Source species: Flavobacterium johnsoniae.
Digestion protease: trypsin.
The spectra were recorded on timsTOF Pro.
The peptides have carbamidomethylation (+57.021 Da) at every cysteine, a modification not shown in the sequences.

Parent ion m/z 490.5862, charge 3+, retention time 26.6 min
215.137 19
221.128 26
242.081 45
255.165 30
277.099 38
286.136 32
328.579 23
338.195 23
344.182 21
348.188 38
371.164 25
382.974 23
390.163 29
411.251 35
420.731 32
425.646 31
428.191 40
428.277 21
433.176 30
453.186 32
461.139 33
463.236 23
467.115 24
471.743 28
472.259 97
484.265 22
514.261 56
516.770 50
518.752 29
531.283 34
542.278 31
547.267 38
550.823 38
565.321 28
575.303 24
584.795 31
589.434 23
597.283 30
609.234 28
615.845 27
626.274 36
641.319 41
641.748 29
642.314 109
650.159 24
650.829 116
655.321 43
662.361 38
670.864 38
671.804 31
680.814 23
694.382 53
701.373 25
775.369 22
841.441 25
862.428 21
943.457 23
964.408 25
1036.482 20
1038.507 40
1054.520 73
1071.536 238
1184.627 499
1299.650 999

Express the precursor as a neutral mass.
1468.737 Da, from (m/z − 1.00728) × 3.

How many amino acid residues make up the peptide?
The peptide has 12 residues.

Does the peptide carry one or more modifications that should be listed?
The answer is no.

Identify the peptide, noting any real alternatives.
{"AVDLETFEHPRR": "99%"}

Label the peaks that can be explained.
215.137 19 n/a
221.128 26 n/a
242.081 45 n/a
255.165 30 n/a
277.099 38 n/a
286.136 32 b3
328.579 23 n/a
338.195 23 n/a
344.182 21 internal LET
348.188 38 n/a
371.164 25 n/a
382.974 23 n/a
390.163 29 n/a
411.251 35 y3-NH3
420.731 32 n/a
425.646 31 n/a
428.191 40 n/a
428.277 21 y3
433.176 30 n/a
453.186 32 n/a
461.139 33 n/a
463.236 23 y7-NH3^2
467.115 24 n/a
471.743 28 y7^2
472.259 97 n/a
484.265 22 n/a
514.261 56 n/a
516.770 50 n/a
518.752 29 n/a
531.283 34 n/a
542.278 31 n/a
547.267 38 n/a
550.823 38 n/a
565.321 28 y4
575.303 24 n/a
584.795 31 n/a
589.434 23 n/a
597.283 30 n/a
609.234 28 n/a
615.845 27 n/a
626.274 36 n/a
641.319 41 y10-H2O^2
641.748 29 n/a
642.314 109 n/a
650.159 24 n/a
650.829 116 n/a
655.321 43 n/a
662.361 38 n/a
670.864 38 n/a
671.804 31 n/a
680.814 23 n/a
694.382 53 y5
701.373 25 n/a
775.369 22 n/a
841.441 25 y6
862.428 21 n/a
943.457 23 n/a
964.408 25 n/a
1036.482 20 n/a
1038.507 40 n/a
1054.520 73 y8-NH3
1071.536 238 y8
1184.627 499 y9
1299.650 999 y10

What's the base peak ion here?
The peak at m/z 1299.650 comes from y10, that is, the last 10 residues (DLETFEHPRR), charge 1+.